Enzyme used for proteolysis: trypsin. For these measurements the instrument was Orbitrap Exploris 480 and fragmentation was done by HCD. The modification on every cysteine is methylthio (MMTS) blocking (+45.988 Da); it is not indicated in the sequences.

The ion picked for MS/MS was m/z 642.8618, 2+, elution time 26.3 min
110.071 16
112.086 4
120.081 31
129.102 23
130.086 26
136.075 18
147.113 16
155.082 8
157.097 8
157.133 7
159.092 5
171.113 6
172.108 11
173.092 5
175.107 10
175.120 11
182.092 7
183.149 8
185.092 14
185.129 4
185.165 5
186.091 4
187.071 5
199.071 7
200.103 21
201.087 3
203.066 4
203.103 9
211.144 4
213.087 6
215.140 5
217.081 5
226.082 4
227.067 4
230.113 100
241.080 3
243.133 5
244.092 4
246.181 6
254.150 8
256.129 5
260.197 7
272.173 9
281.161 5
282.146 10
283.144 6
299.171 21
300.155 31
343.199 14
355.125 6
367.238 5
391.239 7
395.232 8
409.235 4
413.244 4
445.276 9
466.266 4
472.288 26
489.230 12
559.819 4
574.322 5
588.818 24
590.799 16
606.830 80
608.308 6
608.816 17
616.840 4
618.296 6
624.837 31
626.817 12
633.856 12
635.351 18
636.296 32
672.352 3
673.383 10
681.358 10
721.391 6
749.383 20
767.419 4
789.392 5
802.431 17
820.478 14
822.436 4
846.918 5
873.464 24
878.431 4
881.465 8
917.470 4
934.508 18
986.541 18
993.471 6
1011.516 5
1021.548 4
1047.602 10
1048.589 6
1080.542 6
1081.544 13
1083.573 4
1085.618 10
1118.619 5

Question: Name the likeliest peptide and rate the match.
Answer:
#1 QAVLAEVEAQVK (99%)

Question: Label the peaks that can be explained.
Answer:
mz,ion
129.10,y1-H2O
130.09,y1-NH3
147.11,y1
172.11,a2
182.09,b2-H2O
200.10,b2
246.18,y2
281.16,b3-H2O
282.15,b3-NH3
299.17,b3
300.16,internal AEV
395.23,b4-NH3
445.28,y4
466.27,b5-NH3
574.32,y5
633.86,precursor-H2O^2
673.38,y6
802.43,y7
822.44,b8-H2O
873.46,y8
986.54,y9
1085.62,y10

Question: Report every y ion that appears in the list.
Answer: y1, y2, y4, y5, y6, y7, y8, y9 and y10.

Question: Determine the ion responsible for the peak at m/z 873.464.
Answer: m/z 873.464 is y8: the last 8 residues (AEVEAQVK), charge 1+.